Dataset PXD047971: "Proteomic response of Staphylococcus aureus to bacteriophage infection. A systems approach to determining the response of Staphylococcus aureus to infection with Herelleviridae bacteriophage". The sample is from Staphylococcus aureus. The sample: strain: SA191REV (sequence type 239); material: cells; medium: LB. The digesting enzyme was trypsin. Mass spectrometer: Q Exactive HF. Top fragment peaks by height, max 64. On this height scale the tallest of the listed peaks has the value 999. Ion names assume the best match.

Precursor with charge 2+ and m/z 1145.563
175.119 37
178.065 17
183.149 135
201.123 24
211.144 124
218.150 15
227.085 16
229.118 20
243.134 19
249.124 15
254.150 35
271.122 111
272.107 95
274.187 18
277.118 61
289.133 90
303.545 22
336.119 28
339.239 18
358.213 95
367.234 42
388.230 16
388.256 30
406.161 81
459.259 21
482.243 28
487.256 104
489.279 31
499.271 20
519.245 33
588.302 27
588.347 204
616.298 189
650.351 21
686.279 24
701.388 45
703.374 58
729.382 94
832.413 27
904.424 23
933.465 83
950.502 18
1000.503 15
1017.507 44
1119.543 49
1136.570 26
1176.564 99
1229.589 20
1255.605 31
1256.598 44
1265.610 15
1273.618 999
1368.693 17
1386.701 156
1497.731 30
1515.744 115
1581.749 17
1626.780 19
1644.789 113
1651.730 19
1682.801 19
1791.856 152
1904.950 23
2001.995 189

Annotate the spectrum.
175.119 is y_1 +R, 274.187 is y_2 +V, 388.230 is y_3 +N, 489.279 is y_4 +T, 588.347 is y_5 +V, 703.374 is y_6 +D, 832.413 is y_7 +E, 933.465 is y_8 +T, 1119.543 is y_9 +W, 1176.564 is y_10 +G, 1273.618 is y_11 +P, 1386.701 is y_12 +L, 1515.744 is y_13 +E, 1644.789 is y_14 +E, 1791.856 is y_15 +F, 1904.950 is y_16 +I, 2001.995 is y_17 +P, 289.133 is b_2 +C[Carbamidomethyl]K, 499.271 is b_4 +PI, 904.424 is b_7 +FEE, 1017.507 is b_8 +L, 1255.605 is y_11-H2O, 1256.598 is y_11-NH3, 1368.693 is y_12-H2O, 1497.731 is y_13-H2O, 1626.780 is y_14-H2O, 271.122 is b_2-H2O, 272.107 is b_2-NH3, 482.243 is b_4-NH3, 183.149 is internal-PI-CO, 201.123 is internal-VT, 211.144 is internal-PI, 243.134 is internal-EL, 249.124 is internal-FE-CO, 277.118 is internal-FE, 339.239 is internal-KPI, 358.213 is internal-PIF, 406.161 is internal-FEE, 487.256 is internal-PIFE, 519.245 is internal-IFEE, 616.298 is internal-PIFEE, 686.279 is internal-PGWTED, 729.382 is internal-PIFEEL

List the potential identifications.
  C[Carbamidomethyl]KPIFEELPGWTEDVTNVR, 99%

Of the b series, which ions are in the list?
b2, b4, b7 and b8.

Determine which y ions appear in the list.
y1, y2, y3, y4, y5, y6, y7, y8, y9, y10, y11, y12, y13, y14, y15, y16 and y17.

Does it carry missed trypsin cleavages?
Zero missed sites.

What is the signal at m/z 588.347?
m/z 588.347 is assigned as y_5, that is, the last 5 residues (VTNVR), charge 1+.